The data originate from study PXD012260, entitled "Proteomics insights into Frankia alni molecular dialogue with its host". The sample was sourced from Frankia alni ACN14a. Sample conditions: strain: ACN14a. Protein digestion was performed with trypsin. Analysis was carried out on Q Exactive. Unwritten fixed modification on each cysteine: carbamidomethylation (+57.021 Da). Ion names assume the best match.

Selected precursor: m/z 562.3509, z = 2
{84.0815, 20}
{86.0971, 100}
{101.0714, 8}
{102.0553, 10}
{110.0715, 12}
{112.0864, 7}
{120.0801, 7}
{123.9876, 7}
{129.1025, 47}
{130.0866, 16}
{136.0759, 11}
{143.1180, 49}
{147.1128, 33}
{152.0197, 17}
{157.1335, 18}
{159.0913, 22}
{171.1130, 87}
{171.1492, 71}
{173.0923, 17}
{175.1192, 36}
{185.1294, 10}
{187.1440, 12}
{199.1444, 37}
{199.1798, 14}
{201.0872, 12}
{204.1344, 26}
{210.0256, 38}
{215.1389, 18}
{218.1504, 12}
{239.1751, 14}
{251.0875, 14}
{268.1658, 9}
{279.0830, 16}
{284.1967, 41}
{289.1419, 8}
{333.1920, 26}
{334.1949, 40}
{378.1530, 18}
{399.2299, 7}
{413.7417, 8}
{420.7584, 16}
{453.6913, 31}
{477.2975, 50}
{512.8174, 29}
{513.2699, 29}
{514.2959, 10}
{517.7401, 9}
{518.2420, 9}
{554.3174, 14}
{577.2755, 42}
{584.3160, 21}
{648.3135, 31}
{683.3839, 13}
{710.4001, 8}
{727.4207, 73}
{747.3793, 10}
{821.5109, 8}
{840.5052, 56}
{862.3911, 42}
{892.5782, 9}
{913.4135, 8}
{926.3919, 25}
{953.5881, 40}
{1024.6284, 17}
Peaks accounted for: [(86.0971, "L/I immonium"), (171.1130, "b2"), (727.4207, "y7"), (840.5052, "y8"), (477.2975, "y9^2"), (143.1180, "a2"), (129.1025, "y1-H2O"), (284.1967, "b3"), (953.5881, "y9"), (147.1128, "y1"), (512.8174, "y10^2"), (204.1344, "y2"), (84.0815, "K-NH3 immonium"), (157.1335, "internal AL-CO"), (1024.6284, "y10"), (420.7584, "y8^2"), (130.0866, "y1-NH3"), (185.1294, "internal AL"), (514.2959, "y5"), (710.4001, "y7-NH3"), (112.0864, "R-NH3 immonium")]
Call: VALIGRPNVGK (0.99)
Modifications: none
Calculated mass: 1122.6873 Da
Error: -0.1 ppm
From protein: GTPase Der (der, Q0RNI4)
Precursor neutral mass: 1122.687 Da
Residues the ladder does not order: G5-R6, P7-V9